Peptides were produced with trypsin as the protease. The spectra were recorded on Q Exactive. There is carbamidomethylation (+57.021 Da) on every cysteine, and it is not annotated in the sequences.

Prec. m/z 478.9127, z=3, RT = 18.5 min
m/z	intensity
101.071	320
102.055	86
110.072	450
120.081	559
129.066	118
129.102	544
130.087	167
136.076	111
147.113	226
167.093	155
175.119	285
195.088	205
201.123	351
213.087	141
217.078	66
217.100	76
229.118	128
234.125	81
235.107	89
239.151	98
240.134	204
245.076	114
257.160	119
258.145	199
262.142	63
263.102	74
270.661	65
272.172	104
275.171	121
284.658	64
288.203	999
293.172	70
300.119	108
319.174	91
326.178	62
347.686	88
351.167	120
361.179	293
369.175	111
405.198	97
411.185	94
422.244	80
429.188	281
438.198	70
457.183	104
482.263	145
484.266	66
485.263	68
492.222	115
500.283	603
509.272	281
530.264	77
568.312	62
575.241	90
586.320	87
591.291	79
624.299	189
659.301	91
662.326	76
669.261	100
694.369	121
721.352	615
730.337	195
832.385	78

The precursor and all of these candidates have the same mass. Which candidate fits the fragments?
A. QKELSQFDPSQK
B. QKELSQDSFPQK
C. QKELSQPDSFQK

Candidate C: QKELSQPDSFQK. Compare the matched b and y ions: 6 for A, 6 for B and 9 for C.

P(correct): 99%
Peaks accounted for: y(1) 147.113, y(2) 275.171, y(3) 422.244, y(4) 509.272, y(5) 624.299, y(6) 721.352, y(6) 2+ 361.179, b(2) 257.160, b(5) 586.320, y(1)-H2O 129.102, y(1)-NH3 130.087, y(2)-NH3 258.145, y(7)-NH3 832.385, b(2)-H2O 239.151, b(2)-NH3 240.134, b(2)-H2O 2+ 120.081, b(3)-NH3 369.175, b(4)-NH3 482.263, b(5)-H2O 568.312, b(5)-H2O 2+ 284.658, a(1) 101.071, int PDS 300.119, imm E 102.055